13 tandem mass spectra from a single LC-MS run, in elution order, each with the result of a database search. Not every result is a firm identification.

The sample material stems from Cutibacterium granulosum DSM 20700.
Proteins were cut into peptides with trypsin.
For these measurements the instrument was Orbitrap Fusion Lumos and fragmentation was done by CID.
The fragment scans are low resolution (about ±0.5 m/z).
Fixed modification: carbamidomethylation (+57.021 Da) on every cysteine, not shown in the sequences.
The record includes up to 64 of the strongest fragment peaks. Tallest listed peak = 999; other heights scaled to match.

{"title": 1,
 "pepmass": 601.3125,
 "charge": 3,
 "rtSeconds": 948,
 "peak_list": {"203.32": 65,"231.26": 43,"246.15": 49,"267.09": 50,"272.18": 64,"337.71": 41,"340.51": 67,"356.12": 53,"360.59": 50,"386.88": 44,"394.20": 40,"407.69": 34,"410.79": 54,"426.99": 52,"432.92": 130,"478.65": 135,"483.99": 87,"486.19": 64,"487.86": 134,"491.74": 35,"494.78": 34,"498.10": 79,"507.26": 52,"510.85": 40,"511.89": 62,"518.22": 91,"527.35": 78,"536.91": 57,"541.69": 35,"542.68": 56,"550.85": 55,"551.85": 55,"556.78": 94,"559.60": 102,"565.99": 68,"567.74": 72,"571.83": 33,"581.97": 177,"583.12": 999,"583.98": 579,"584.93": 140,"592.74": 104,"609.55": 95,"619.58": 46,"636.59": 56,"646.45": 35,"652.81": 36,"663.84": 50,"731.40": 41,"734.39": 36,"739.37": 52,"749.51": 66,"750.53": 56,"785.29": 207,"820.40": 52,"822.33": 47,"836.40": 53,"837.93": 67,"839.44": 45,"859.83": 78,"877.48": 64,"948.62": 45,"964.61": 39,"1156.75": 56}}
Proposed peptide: TMGHAGAIVSGSSGTAAAKK
ID confidence: probable
Bonds covered: 4 of 19; Precursor neutral mass: 1800.916 Da
Fragment ions: 785.29 is y(18)²⁺, 487.86 is y(5), 837.93 is b(9), 536.91 is b(6)-H2O, 426.99 is b(4)

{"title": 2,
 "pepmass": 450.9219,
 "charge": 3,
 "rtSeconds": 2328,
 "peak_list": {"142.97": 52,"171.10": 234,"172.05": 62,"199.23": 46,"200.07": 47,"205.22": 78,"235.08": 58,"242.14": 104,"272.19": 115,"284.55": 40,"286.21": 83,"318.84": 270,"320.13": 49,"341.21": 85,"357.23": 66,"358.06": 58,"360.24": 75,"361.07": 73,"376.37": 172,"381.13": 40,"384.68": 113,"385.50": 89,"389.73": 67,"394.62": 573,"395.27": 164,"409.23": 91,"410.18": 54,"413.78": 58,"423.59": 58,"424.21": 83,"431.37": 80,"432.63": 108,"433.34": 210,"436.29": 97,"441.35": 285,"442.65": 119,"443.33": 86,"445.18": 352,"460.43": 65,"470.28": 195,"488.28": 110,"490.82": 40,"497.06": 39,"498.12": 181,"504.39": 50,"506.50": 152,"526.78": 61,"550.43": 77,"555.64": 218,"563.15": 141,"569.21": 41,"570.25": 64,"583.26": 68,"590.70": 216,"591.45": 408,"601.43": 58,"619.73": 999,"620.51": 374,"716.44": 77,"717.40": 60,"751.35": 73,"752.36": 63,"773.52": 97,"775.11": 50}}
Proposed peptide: LGADLLTVHAAGGR
ID confidence: secure
Bonds covered: 8 of 13; Precursor neutral mass: 1349.744 Da
Fragment ions: 619.73 is y(13)²⁺, 394.62 is y(12)³⁺, 445.18 is p-H2O³⁺, 441.35 is y(9)²⁺, 171.10 is b(2), 555.64 is y(11)²⁺, 590.70 is y(12)²⁺, 470.28 is b(5), 498.12 is y(10)²⁺, 272.19 is y(3)-NH3, 384.68 is y(8)²⁺, 242.14 is b(3), 431.37 is y(5), 360.24 is y(4), 583.26 is b(6), 357.23 is b(4)

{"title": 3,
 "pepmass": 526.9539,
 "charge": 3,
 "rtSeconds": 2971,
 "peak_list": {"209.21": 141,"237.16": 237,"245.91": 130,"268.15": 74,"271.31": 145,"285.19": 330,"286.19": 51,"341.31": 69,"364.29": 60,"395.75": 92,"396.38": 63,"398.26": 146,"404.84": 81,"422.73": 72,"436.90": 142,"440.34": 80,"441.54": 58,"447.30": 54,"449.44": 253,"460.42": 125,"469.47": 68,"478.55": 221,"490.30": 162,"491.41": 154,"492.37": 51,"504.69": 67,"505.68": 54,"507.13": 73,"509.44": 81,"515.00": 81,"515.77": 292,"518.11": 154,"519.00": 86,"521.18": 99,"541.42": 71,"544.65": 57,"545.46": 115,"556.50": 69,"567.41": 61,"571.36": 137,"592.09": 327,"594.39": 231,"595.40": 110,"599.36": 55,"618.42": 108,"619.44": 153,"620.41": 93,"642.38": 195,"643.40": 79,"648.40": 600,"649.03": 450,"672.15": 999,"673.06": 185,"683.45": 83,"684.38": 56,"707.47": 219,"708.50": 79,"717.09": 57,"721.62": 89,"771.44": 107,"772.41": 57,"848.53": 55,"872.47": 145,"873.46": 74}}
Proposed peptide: HVPIFITEAMVGHK
ID confidence: secure
Bonds covered: 12 of 13; Precursor neutral mass: 1577.840 Da
Fragment ions: 672.15 is y(12)²⁺, 648.40 is b(12)²⁺, 237.16 is b(2), 594.39 is b(5), 707.47 is b(6), 642.38 is y(6), 872.47 is y(8), 436.90 is y(8)²⁺, 209.21 is a(2), 571.36 is y(5), 460.42 is b(8)-H2O²⁺, 595.40 is b(5) M+1, 771.44 is y(7), 521.18 is p-H2O³⁺, 395.75 is b(7)-H2O²⁺, 721.62 is y(13)²⁺, 404.84 is b(7)²⁺, 440.34 is y(4), 708.50 is b(6) M+1, 643.40 is y(6) M+1, 873.46 is y(8) M+1, 341.31 is y(3), 469.47 is b(8)²⁺, 717.09 is b(13)²⁺, 772.41 is y(7) M+1, 447.30 is b(4)

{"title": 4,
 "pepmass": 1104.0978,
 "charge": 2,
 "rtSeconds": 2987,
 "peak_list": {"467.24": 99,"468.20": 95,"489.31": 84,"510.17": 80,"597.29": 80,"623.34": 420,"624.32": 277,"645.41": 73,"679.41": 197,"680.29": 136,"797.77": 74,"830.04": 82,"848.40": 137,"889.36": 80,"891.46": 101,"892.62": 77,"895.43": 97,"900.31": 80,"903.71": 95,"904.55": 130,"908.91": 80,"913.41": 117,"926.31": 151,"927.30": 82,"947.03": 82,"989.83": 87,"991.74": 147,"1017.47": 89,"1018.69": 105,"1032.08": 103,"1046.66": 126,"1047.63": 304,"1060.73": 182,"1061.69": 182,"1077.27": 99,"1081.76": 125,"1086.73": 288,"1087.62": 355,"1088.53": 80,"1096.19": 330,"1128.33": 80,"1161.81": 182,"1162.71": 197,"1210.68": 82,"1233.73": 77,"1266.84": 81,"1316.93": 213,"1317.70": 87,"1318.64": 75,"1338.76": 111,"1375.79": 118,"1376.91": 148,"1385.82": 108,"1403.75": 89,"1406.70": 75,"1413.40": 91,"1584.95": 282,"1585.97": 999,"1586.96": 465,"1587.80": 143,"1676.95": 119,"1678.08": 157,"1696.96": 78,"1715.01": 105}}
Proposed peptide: ILMHQPLGGVGGTATEISINAK
ID confidence: probable
Bonds covered: 4 of 21; Precursor neutral mass: 2206.181 Da
Fragment ions: 623.34 is b(5), 1087.62 is y(11)-NH3, 1047.63 is y(10), 1086.73 is b(11)-NH3 or y(11)-H2O, 1584.95 is y(17), 1161.81 is y(12), 1046.66 is b(10), 1018.69 is a(10), 1088.53 is y(11)-NH3 M+1, 1233.73 is a(13), 645.41 is y(6)

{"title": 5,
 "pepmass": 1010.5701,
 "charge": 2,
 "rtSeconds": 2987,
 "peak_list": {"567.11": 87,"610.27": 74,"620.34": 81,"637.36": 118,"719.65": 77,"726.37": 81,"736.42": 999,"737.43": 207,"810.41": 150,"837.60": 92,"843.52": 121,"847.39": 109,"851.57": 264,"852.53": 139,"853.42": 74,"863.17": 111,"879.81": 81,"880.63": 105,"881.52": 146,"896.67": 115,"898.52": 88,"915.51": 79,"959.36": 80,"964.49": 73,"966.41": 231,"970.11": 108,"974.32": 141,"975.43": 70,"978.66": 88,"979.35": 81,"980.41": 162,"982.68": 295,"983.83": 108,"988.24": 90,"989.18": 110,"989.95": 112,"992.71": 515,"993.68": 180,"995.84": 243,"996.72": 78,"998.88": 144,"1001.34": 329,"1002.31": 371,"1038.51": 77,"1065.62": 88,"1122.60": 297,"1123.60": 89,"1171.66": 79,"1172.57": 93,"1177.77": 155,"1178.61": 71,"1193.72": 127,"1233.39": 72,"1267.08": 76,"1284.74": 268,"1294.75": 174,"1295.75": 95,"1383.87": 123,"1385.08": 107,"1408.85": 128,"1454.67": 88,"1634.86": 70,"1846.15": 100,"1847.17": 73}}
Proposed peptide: RLHTELVAQELNLNITR
ID confidence: favoured
Could also be: RLHTEVLAQELNLNITR [outside chance]
Two adjacent residues could be the other way round.
Precursor neutral mass: 2019.126 Da
Fragment ions under the best match: 1001.34 is p-H2O²⁺, 1177.77 is b(10), 1383.87 is y(12), 843.52 is y(7), 637.36 is b(5), 1846.15 is b(16), 620.34 is b(5)-NH3, 1171.66 is y(10), 1178.61 is b(10) M+1

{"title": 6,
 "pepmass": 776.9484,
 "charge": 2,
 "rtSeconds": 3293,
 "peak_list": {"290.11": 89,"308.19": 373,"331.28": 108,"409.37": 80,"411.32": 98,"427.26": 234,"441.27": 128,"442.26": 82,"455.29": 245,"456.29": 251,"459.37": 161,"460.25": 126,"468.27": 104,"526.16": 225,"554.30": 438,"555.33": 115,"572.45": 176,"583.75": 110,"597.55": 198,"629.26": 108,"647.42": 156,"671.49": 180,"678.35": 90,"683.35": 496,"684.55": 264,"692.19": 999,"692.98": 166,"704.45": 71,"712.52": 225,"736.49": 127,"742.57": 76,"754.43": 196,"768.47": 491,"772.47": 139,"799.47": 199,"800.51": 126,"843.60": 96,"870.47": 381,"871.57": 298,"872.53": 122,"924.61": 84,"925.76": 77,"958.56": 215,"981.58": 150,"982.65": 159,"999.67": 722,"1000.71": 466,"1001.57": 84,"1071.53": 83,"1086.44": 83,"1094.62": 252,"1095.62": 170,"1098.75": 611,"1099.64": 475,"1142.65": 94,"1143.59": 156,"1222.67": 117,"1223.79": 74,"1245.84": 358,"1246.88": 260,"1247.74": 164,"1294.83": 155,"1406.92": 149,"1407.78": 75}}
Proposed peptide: IGHFVEAQVLQALK
ID confidence: secure
Bonds covered: 12 of 13; Precursor neutral mass: 1551.882 Da
Fragment ions: 692.19 is y(12)²⁺, 999.67 is y(9), 1098.75 is y(10), 683.35 is b(6), 1099.64 is y(10) M+1, 1000.71 is y(9) M+1, 554.30 is b(5), 870.47 is y(8), 308.19 is b(3), 1245.84 is y(11), 684.55 is b(6) M+1, 1246.88 is y(11) M+1, 1094.62 is b(10), 455.29 is b(4), 427.26 is a(4), 799.47 is y(7), 754.43 is b(7), 671.49 is y(6), 572.45 is y(5), 1095.62 is b(10) M+1, 459.37 is y(4), 647.42 is b(12)²⁺, 981.58 is b(9), 1406.92 is b(13), 441.27 is y(4)-H2O, 736.49 is b(7)-H2O, 800.51 is y(7) M+1, 1222.67 is b(11), 555.33 is b(5) M+1, 331.28 is y(3), 290.11 is b(3)-H2O, 1407.78 is b(13) M+1, 1223.79 is b(11) M+1

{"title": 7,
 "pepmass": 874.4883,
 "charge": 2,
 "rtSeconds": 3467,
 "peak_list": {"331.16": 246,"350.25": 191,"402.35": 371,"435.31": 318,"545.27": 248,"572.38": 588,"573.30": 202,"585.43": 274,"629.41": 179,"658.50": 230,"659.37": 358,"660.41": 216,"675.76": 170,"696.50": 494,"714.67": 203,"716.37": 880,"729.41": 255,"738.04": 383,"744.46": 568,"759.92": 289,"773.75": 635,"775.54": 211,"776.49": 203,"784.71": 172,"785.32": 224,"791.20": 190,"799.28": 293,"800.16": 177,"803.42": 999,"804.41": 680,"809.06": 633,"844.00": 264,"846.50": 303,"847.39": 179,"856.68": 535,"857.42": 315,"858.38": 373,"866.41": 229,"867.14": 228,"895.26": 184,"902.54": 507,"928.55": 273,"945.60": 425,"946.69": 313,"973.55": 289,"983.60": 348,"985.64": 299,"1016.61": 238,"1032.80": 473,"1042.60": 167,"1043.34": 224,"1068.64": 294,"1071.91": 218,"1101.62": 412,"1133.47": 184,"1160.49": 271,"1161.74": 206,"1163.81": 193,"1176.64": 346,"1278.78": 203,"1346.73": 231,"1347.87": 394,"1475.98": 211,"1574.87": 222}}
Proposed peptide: LVVATYQAVSGSGLAGVR
ID confidence: secure
Bonds covered: 9 of 17; Precursor neutral mass: 1746.962 Da
Fragment ions: 803.42 is y(9), 716.37 is y(8), 572.38 is y(6), 902.54 is y(10), 945.60 is b(9), 1101.62 is y(12), 402.35 is y(4) or y(9)²⁺, 659.37 is y(7), 1176.64 is b(12), 946.69 is b(9) M+1, 846.50 is b(8), 973.55 is y(11), 928.55 is b(9)-NH3, 331.16 is y(3), 1346.73 is b(14), 775.54 is b(7), 573.30 is y(6) M+1, 629.41 is b(6)-H2O, 847.39 is b(8) M+1

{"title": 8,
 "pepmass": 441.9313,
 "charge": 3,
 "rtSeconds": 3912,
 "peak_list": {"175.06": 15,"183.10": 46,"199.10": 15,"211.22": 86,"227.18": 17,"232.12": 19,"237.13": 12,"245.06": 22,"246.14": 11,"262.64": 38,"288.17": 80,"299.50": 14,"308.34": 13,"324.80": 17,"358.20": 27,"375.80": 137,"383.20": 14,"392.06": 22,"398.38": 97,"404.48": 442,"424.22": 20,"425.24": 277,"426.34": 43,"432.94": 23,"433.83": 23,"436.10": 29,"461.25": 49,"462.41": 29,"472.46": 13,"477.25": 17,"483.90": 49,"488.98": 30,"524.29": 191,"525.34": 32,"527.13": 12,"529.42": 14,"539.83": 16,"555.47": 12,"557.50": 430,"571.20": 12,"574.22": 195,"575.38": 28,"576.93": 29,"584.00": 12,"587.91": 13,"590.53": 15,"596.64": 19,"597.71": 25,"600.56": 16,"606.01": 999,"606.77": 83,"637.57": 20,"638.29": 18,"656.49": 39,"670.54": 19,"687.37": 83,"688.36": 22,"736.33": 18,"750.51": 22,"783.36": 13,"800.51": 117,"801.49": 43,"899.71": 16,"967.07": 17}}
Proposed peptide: IPFTDILVHLR
ID confidence: secure
Bonds covered: 8 of 10; Precursor neutral mass: 1322.772 Da
Fragment ions: 606.01 is y(10)²⁺, 404.48 is y(10)³⁺, 557.50 is y(9)²⁺, 425.24 is y(3), 574.22 is b(5), 524.29 is y(4), 375.80 is y(6)²⁺, 800.51 is b(7), 398.38 is y(10)-H2O³⁺, 211.22 is b(2), 687.37 is b(6), 288.17 is y(2), 483.90 is y(8)²⁺, 183.10 is a(2), 426.34 is y(3) M+1, 801.49 is b(7) M+1, 262.64 is y(4)²⁺, 525.34 is y(4) M+1, 358.20 is b(3), 750.51 is y(6), 688.36 is b(6) M+1, 424.22 is y(7)-H2O²⁺

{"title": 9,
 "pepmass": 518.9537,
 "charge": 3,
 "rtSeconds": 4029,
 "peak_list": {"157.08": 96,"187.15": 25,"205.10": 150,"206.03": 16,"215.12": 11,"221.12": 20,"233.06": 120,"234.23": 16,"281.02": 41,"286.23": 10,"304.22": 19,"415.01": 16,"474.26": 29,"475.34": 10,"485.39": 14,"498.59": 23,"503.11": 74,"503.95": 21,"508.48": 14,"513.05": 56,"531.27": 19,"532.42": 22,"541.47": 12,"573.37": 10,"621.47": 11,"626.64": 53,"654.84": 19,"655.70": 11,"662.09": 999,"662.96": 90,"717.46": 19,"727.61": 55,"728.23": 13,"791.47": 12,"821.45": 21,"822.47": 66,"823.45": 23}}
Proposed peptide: TMALELFKPFVMK
ID confidence: probable
Bonds covered: 3 of 12; Precursor neutral mass: 1553.839 Da
Fragment ions: 662.09 is y(11)²⁺, 205.10 is a(2), 233.06 is b(2), 513.05 is p-H2O³⁺, 727.61 is y(12)²⁺, 626.64 is y(10)²⁺

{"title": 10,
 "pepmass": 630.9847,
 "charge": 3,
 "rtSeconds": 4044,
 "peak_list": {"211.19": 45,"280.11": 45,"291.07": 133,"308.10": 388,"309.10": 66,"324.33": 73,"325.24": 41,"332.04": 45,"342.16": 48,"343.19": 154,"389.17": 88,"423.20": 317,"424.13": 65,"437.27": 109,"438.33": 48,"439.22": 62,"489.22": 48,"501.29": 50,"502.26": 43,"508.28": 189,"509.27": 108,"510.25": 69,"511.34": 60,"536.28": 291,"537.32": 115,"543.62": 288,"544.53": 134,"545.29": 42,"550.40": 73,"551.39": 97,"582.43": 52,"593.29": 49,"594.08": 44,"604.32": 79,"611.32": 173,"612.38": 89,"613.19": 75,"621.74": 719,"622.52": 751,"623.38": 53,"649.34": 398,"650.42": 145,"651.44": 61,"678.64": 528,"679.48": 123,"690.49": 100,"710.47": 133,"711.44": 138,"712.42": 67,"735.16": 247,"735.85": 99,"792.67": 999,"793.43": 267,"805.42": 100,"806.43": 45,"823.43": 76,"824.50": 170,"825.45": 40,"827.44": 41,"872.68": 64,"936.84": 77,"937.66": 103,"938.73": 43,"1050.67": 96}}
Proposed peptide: FCDLIGVMQHFTVPAR
ID confidence: secure
Bonds covered: 10 of 15; Precursor neutral mass: 1889.932 Da
Fragment ions: 792.67 is y(14)²⁺, 621.74 is y(11)²⁺, 678.64 is y(12)²⁺, 649.34 is b(5), 308.10 is b(2), 423.20 is b(3), 536.28 is b(4), 735.16 is y(13)²⁺, 508.28 is a(4), 343.19 is y(3), 650.42 is b(5) M+1, 537.32 is b(4) M+1, 805.42 is b(7), 690.49 is y(6), 823.43 is b(14)²⁺, 424.13 is b(3) M+1, 872.68 is y(15)²⁺, 280.11 is a(2), 806.43 is b(7) M+1, 827.44 is y(7)

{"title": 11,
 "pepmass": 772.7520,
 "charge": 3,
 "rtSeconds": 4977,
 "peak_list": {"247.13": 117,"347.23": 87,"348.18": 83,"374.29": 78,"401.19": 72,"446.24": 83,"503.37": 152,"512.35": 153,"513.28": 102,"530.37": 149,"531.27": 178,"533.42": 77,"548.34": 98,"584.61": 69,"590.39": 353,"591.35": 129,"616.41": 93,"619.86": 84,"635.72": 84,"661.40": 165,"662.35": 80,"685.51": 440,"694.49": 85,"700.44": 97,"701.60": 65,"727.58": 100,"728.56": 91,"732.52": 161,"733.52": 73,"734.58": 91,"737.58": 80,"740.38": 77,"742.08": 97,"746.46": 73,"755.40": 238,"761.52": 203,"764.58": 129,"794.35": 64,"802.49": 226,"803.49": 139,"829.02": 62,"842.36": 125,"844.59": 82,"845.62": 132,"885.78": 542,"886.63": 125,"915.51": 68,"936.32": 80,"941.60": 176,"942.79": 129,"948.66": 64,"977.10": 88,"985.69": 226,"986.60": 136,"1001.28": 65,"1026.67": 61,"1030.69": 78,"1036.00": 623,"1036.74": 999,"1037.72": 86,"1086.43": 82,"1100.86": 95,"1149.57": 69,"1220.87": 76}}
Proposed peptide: SVCIAPVTIGEWATVAAGSVVTK
ID confidence: probable
Bonds covered: 8 of 22; Precursor neutral mass: 2315.234 Da
Fragment ions: 590.39 is y(6), 985.69 is y(20)²⁺ or b(20)²⁺, 531.27 is b(5), 941.60 is b(9), 661.40 is y(7), 732.52 is y(8), 591.35 is y(6) M+1, 942.79 is b(9) M+1, 734.58 is b(14)-H2O²⁺, 347.23 is y(3), 446.24 is y(4), 662.35 is y(7) M+1, 936.32 is b(19)²⁺, 533.42 is y(5), 733.52 is y(8) M+1, 915.51 is y(10)-NH3

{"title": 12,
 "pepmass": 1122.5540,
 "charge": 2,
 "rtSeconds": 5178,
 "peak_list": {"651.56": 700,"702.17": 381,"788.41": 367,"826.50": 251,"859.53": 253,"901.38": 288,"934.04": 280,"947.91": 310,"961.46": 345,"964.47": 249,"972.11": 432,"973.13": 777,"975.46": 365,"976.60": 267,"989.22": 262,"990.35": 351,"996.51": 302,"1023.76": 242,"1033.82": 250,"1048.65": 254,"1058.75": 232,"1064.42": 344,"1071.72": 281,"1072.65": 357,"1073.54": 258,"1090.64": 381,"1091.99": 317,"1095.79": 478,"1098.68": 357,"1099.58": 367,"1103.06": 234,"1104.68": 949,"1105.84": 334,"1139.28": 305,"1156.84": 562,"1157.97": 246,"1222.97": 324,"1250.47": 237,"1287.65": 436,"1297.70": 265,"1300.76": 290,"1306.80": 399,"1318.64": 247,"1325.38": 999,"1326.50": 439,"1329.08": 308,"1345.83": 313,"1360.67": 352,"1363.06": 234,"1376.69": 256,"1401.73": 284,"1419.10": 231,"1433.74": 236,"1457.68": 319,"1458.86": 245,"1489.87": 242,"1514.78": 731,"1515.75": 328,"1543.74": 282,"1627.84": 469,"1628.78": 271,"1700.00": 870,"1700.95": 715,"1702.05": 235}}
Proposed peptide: IGFAEVIGGLGDQQAHFEAER
ID confidence: probable
Bonds covered: 6 of 20; Precursor neutral mass: 2243.093 Da
Fragment ions: 1514.78 is y(14), 1627.84 is y(15), 1287.65 is y(11), 788.41 is y(6), 1515.75 is y(14) M+1, 1457.68 is y(13), 1628.78 is y(15) M+1, 859.53 is y(7), 826.50 is b(9)-H2O, 1458.86 is y(13) M+1

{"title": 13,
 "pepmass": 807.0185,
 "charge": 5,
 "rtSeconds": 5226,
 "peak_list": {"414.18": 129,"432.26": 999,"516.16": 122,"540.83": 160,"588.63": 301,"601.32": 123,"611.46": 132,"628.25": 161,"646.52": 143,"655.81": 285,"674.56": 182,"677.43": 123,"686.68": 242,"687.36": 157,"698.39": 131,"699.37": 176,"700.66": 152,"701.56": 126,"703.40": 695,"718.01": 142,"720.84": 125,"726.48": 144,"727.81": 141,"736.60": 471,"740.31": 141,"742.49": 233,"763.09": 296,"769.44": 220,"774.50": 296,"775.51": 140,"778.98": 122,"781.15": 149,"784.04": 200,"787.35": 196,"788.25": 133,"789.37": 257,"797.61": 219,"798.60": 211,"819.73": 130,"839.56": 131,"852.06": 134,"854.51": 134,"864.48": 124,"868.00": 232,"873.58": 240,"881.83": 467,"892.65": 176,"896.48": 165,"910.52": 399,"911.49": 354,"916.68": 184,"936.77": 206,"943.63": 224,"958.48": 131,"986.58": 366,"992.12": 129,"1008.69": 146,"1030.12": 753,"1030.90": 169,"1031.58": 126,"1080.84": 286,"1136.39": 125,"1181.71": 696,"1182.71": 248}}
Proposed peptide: IRQDNAAFLSQNITEAVTPTVPEGYVHVYHQYTIR
ID confidence: probable
Bonds covered: 6 of 34; Precursor neutral mass: 4030.056 Da
Fragment ions: 1030.12 is y(17)²⁺, 736.60 is b(13)²⁺, 881.83 is y(14)²⁺, 1080.84 is y(18)²⁺, 769.44 is b(7), 936.77 is b(17)²⁺, 698.39 is b(6)